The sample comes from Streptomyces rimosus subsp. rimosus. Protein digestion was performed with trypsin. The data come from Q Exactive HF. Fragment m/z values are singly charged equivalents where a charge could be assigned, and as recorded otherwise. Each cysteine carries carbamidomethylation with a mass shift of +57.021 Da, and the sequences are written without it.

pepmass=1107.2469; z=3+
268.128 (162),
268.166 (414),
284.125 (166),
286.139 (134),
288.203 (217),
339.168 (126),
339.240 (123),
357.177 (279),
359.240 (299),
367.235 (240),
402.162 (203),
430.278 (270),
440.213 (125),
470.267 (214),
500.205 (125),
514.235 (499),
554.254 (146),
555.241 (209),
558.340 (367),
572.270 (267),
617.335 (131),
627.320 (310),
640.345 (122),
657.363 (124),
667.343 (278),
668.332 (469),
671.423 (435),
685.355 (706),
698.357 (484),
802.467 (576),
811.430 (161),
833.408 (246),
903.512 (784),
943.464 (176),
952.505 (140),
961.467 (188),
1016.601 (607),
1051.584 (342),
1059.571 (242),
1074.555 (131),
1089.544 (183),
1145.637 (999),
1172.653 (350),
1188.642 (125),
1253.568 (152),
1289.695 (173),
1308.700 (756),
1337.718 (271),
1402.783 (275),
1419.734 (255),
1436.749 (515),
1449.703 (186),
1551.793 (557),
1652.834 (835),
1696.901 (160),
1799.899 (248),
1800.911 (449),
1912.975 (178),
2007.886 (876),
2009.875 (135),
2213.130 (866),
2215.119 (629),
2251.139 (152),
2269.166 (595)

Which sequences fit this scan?
  NTADLGLPVAVPSTALFTDQYELTMLQAALR | firm

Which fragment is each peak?
268.166 (internal GLP) | 286.139 (internal DLG) | 288.203 (y2) | 357.177 (internal ADLG) | 359.240 (y3) | 367.235 (internal GLPV) | 402.162 (b4) | 430.278 (y4) | 554.254 (b6-H2O) | 555.241 (b6-NH3) | 558.340 (y5) | 572.270 (b6) | 617.335 (internal PSTALF) | 657.363 (a7) | 667.343 (b7-H2O) | 668.332 (b7-NH3) | 671.423 (y6) | 685.355 (b7) | 802.467 (y7) | 903.512 (y8) | 952.505 (b10) | 1016.601 (y9) | 1051.584 (b11) | 1145.637 (y10) | 1308.700 (y11) | 1419.734 (y12-NH3) | 1436.749 (y12) | 1551.793 (y13) | 1652.834 (y14) | 1799.899 (y15) | 1800.911 (y15 iso1) | 1912.975 (y16) | 2251.139 (y20-H2O) | 2269.166 (y20)

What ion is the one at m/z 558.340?
m/z 558.340 is identified as y5, representing the last 5 residues (QAALR), charge 1+.

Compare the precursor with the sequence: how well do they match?
The mass error is +0.6 ppm, as the calculated m/z is 1107.2463.

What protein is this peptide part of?
Nicotinate phosphoribosyltransferase (pncB1, A0ABY3Z7S7), residues 2 to 32.